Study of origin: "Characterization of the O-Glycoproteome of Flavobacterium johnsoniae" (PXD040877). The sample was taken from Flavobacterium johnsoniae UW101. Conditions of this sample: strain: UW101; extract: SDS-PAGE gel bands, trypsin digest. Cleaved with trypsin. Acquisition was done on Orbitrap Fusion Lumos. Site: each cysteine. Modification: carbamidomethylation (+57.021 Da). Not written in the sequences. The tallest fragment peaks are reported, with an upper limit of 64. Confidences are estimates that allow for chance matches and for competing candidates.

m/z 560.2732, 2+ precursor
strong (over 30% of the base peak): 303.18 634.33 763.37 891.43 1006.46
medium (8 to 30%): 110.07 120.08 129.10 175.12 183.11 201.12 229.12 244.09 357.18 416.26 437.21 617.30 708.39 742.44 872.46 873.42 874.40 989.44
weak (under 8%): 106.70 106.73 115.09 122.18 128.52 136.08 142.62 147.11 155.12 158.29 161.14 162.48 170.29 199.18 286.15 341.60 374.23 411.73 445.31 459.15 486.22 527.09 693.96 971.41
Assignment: IDQEW[Dioxidation]IQR, 90%
Calculated monoisotopic mass: 1118.5356 Da
Share of listed intensity explained: 71%
Cleavages seen: 7 of 7
Taxon: Flavobacterium johnsoniae
Measured neutral mass: 1118.532 Da
Annotated peaks:
175.12	y1+
201.12	a2+
229.12	b2+
244.09	internal-DQ
286.15	y2-NH3+
303.18	y2+
357.18	b3+
416.26	y3+
437.21	y6-H2O++
486.22	b4+
617.30	y4-NH3+
634.33	y4+
763.37	y5+
873.42	y6-H2O+
874.40	y6-NH3+
891.43	y6+
989.44	y7-NH3+
1006.46	y7+